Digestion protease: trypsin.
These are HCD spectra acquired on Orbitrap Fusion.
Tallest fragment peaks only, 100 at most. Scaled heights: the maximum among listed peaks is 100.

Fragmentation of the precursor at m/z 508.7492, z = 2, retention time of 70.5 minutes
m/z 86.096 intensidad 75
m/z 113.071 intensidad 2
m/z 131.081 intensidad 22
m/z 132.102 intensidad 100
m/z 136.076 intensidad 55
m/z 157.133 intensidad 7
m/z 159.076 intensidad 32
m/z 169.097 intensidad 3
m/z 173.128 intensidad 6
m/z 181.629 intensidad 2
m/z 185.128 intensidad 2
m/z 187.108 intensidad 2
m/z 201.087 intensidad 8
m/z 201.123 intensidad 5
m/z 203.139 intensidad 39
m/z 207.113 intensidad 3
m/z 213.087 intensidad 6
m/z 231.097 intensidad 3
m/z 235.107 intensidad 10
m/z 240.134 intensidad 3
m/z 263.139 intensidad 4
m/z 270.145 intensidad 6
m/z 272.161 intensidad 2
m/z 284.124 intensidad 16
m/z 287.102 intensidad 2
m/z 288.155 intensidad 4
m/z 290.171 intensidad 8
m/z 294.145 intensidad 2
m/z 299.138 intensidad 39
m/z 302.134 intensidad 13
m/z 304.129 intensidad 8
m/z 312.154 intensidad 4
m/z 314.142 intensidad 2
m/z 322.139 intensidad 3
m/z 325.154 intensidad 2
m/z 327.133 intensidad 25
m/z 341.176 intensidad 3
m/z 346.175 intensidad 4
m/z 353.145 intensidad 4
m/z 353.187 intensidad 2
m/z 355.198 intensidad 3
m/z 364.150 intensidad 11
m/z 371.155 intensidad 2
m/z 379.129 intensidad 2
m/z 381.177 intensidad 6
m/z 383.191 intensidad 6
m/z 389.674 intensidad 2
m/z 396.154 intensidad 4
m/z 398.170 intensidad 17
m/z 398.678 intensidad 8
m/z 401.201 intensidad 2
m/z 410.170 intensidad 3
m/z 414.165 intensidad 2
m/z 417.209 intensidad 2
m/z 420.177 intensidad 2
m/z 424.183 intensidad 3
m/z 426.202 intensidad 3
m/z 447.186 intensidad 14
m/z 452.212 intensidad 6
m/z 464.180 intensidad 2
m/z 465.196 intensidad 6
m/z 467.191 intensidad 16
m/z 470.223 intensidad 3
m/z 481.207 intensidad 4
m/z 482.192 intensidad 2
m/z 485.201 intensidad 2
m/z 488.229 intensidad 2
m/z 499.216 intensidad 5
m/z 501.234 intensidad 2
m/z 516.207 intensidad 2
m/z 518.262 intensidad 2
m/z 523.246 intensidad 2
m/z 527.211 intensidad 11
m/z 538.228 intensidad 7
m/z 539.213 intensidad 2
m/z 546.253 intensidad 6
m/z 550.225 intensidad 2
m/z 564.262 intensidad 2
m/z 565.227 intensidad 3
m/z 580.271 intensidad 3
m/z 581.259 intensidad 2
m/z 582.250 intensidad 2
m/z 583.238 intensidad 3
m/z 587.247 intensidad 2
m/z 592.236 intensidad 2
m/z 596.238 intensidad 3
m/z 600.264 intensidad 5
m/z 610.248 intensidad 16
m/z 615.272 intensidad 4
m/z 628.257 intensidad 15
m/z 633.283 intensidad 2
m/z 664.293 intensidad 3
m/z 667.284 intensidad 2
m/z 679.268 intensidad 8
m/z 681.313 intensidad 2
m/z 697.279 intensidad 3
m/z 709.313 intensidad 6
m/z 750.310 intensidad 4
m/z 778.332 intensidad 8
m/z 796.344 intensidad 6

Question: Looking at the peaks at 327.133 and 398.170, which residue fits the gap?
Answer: The gap equals 71.037 and corresponds to alanine (A), which has a residue mass of 71.037.

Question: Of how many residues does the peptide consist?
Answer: 9 residues.

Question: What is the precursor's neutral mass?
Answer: Neutral mass = 2 × (m/z − 1.00728) = 1015.484 Da.

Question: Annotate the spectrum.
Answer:
mz,ion
132.102,y1
203.139,y2
290.171,y3
327.133,b2
398.170,b3
527.211,b4
628.257,b5
185.128,y2-18
272.161,y3-18
610.248,b5-18
709.313,b6-18
796.344,b7-18
299.138,a2
499.216,a4
600.264,a5
131.081,SA-28 internal
159.076,SA internal
169.097,VS-18 internal
173.128,TV-28 internal
187.108,VS internal
201.087,AE internal
201.123,TV internal
207.113,YA-28 internal
213.087,ET-18 internal
231.097,ET internal
235.107,YA internal
270.145,TVS-18 internal
284.124,AET-18 internal
288.155,TVS internal
302.134,AET internal
364.150,YAE internal
401.201,AETV internal
465.196,YAET internal
86.096,immonium L/I
136.076,immonium Y

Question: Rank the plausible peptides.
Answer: YYAETVSAL
How sure: 99%